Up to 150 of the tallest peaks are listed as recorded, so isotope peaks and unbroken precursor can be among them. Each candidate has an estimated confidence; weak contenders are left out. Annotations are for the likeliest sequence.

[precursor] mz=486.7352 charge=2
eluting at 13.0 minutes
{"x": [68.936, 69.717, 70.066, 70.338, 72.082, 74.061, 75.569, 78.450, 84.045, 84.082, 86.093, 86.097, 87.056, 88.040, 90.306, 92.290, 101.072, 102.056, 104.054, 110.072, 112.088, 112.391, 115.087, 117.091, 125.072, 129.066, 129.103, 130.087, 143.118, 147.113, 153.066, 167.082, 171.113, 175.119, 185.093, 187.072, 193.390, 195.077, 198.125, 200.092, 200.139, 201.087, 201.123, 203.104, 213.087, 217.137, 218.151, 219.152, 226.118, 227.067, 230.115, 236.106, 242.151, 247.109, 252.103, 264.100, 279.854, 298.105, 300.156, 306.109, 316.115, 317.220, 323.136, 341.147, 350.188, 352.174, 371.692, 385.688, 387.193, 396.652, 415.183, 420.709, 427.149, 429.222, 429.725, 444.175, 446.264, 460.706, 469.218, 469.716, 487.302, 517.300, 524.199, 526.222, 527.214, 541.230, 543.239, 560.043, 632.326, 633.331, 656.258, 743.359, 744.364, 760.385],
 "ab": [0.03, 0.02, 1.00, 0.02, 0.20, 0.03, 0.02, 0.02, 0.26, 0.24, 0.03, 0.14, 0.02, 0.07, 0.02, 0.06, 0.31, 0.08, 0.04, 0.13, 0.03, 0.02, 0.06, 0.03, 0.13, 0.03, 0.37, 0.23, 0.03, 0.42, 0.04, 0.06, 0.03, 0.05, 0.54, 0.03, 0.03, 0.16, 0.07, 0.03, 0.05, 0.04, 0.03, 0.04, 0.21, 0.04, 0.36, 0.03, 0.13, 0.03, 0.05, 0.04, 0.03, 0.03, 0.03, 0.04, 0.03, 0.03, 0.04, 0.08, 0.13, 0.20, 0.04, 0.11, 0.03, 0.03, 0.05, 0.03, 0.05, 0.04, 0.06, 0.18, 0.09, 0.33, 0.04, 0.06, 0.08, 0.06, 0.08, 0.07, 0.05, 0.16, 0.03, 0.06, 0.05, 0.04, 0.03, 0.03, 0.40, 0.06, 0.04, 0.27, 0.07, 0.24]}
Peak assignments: 70.066 is immonium P, 72.082 is immonium V, 84.045 is immonium E-H2O, 84.082 is immonium K-NH3, 88.040 is a1+, 101.072 is immonium Q, 102.056 is immonium E, 129.103 is y1-H2O+, 130.087 is y1-NH3+, 143.118 is internal-VA-CO, 147.113 is y1+, 171.113 is internal-VA, 185.093 is a2+, 187.072 is internal-DA, 195.077 is b2-H2O+, 198.125 is internal-PQ-CO, 200.139 is y2-H2O+, 201.087 is internal-AE, 201.123 is y2-NH3+, 213.087 is b2+, 218.151 is y2+, 219.152 is y2+ M+1, 226.118 is internal-PQ, 298.105 is internal-DAE-H2O, 300.156 is internal-AEV, 316.115 is internal-DAE, 317.220 is y3+, 323.136 is b3-H2O+, 341.147 is b3+, 371.692 is y7-H2O++, 415.183 is internal-DAEV, 420.709 is y8-NH3++, 429.222 is y8++, 429.725 is y8++ M+1, 444.175 is internal-QDAE, 446.264 is y4+, 517.300 is y5+, 527.214 is b5+, 541.230 is internal-PQDAE, 632.326 is y6+, 633.331 is y6+ M+1, 656.258 is b6+, 743.359 is y7-NH3+, 744.364 is y7-NH3+ M+1, 760.385 is y7+
Proposed peptide: DPQDAEVAK (99%)
Mods: none; Explained intensity: 77%; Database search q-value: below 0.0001; Species: Gibberella zeae

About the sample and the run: Source species: Fusarium graminearum. Conditions of this sample: extract: stress granule-enriched fraction. Proteins were cut into peptides with trypsin. Spectra were acquired on Q Exactive.